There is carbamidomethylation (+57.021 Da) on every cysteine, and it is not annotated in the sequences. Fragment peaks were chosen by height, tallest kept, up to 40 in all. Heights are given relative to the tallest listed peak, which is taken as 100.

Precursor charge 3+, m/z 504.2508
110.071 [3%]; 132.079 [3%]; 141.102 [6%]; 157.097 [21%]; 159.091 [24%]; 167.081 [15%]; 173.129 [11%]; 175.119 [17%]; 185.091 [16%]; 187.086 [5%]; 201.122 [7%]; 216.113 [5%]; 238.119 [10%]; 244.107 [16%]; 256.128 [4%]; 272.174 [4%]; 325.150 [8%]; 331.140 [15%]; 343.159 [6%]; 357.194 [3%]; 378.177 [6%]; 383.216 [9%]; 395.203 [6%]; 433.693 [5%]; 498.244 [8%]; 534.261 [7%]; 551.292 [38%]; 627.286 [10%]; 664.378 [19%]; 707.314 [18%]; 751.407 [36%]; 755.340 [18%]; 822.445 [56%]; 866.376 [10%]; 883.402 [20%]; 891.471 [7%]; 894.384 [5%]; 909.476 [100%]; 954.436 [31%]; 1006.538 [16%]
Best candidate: LSGWLAQQEDAHR 99%
Elemental formula: C65H99N21O21 | Precursor mass error: -1.2 ppm | Bonds covered: 9 of 12 | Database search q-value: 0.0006 | Order taken from the database: L1-S2, G3-W4, A11-H12
Interpreted peaks: imm H at 110.071; imm W at 159.091; a2 at 173.129; y1 at 175.119; b2 at 201.122; SGW internal at 331.140; GWL internal at 357.194; y6(2+) at 378.177; y3 at 383.216; y7-NH3(2+) at 433.693; y4 at 498.244; y9(2+) at 534.261; y5 at 627.286; y6 at 755.340; y7-NH3 at 866.376; y7 at 883.402; y8 at 954.436

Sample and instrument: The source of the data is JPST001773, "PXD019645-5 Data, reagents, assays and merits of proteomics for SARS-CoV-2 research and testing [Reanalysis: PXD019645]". Deep-scale proteomes of cell line models used in SARS-CoV-2 research (Calu-3, Caco-2, ACE2-transfected A549, Vero E6) and proteome changes upon viral infection of Vero E6 cells, reanalysed here. Digestion: trypsin. Measured on Orbitrap Fusion Lumos.